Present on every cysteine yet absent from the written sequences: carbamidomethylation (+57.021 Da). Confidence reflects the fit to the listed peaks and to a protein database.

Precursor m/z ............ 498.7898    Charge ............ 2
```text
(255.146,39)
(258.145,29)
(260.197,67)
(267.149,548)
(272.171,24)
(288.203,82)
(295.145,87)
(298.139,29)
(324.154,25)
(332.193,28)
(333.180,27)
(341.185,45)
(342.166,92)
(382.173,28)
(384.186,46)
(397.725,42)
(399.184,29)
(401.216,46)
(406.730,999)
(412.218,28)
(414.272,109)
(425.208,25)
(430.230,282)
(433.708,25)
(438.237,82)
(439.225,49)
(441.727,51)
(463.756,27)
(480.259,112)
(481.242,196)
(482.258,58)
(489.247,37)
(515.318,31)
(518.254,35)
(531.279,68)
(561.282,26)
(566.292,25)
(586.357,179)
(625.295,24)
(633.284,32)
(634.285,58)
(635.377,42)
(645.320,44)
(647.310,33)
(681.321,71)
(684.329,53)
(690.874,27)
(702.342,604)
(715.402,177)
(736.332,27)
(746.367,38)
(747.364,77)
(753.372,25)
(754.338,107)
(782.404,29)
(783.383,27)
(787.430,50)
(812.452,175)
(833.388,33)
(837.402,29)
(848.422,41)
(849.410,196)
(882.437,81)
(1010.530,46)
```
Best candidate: LAPEATPLGK (confidence 99%)
Formula: C45H77N11O14 | Monoisotopic mass: 995.5651 Da | Error: -0.1 ppm | Matched intensity: 30% | Bonds covered: 5 of 9 | Order not fixed by the main ion series: L1-A2, P7-K10
Peak labels:
```text
(255.146,39) <none>
(258.145,29) <none>
(260.197,67) <none>
(267.149,548) <none>
(272.171,24) <none>
(288.203,82) <none>
(295.145,87) <none>
(298.139,29) <internal-APE>
(324.154,25) <none>
(332.193,28) <none>
(333.180,27) <none>
(341.185,45) <none>
(342.166,92) <none>
(382.173,28) <none>
(384.186,46) <none>
(397.725,42) <y8-H2O++>
(399.184,29) <none>
(401.216,46) <none>
(406.730,999) <y8++>
(412.218,28) <none>
(414.272,109) <y4>
(425.208,25) <none>
(430.230,282) <none>
(433.708,25) <none>
(438.237,82) <none>
(439.225,49) <none>
(441.727,51) <none>
(463.756,27) <none>
(480.259,112) <none>
(481.242,196) <none>
(482.258,58) <b5>
(489.247,37) <none>
(515.318,31) <y5>
(518.254,35) <none>
(531.279,68) <none>
(561.282,26) <none>
(566.292,25) <none>
(586.357,179) <y6>
(625.295,24) <none>
(633.284,32) <none>
(634.285,58) <none>
(635.377,42) <none>
(645.320,44) <none>
(647.310,33) <none>
(681.321,71) <none>
(684.329,53) <none>
(690.874,27) <none>
(702.342,604) <none>
(715.402,177) <y7>
(736.332,27) <none>
(746.367,38) <none>
(747.364,77) <none>
(753.372,25) <none>
(754.338,107) <none>
(782.404,29) <none>
(783.383,27) <none>
(787.430,50) <none>
(812.452,175) <y8>
(833.388,33) <none>
(837.402,29) <none>
(848.422,41) <none>
(849.410,196) <none>
(882.437,81) <none>
(1010.530,46) <none>
```
Probable co-eluting peptide: FFGNTPEGK, charge 2, m/z 498.74; its peaks: b2 295.145, y3 333.180, y4 430.230, y5 531.279, y6 645.320, y7 702.342, y8 849.410

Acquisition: Material from Myxococcus xanthus was analysed. Experimental condition: material: cells; treatment: biotin 100 µM and cephalexin 35 µg/ml; time: 4 h; medium: 1% CTT liquid medium; extract: streptavidin enrichment of biotinylated proteins, on-bead tryptic digest. Digest: trypsin. These are HCD spectra acquired on Orbitrap Exploris 480.